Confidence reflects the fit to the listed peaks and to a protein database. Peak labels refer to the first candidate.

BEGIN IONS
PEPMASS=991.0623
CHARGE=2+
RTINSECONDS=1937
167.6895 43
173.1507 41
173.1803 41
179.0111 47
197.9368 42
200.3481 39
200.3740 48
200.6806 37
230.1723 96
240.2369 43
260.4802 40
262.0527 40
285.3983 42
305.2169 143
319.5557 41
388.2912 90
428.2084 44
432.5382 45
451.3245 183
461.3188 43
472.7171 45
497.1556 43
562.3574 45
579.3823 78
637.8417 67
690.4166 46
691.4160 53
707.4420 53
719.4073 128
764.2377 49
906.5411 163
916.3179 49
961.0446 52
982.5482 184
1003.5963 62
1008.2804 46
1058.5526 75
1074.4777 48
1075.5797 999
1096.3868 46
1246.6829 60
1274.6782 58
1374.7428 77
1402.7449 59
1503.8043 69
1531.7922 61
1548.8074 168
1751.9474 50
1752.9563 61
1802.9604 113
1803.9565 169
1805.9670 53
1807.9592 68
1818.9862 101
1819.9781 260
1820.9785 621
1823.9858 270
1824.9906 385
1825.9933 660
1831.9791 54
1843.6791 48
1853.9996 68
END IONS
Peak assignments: 451.3245 (y1 +K[+304.2071]) | 579.3823 (y2 +Q) | 707.4420 (y3 +Q) | 906.5411 (y5 +AQ) | 461.3188 (b1 +[+304.2071]-R) | 719.4073 (b3 +EE) | 1075.5797 (b7) | 1274.6782 (b9 +AQ) | 637.8417 (b9++) | 1402.7449 (b10 +Q) | 690.4166 (y3-NH3) | 1374.7428 (y10-NH3) | 1058.5526 (b7-NH3) | 691.4160 (a3) | 1246.6829 (a9) | 982.5482 (precursor-NH3++) | 305.2169 (whole tag)
Best candidate: [+304.2071]-REEAAVDAQQQK[+304.2071] [near certain, 99%]
Modifications: a TMTpro tag on the N-terminus and a TMTpro tag on K12
Mass error: +10.8 ppm
Matched intensity: 35%
Bonds covered: 6 of 11
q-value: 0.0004
Organism: Mus musculus

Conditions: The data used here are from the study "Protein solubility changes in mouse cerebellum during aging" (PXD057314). Sampled organism(s): Mus musculus. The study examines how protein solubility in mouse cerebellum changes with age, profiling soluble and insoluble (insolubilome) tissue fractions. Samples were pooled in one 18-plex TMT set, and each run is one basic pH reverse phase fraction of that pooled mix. Recorded for this sample: run type: fraction series; material: cerebellum; fraction: 42. The sample was digested using trypsin. Acquisition details: instrument Orbitrap Exploris 480, fragmentation HCD.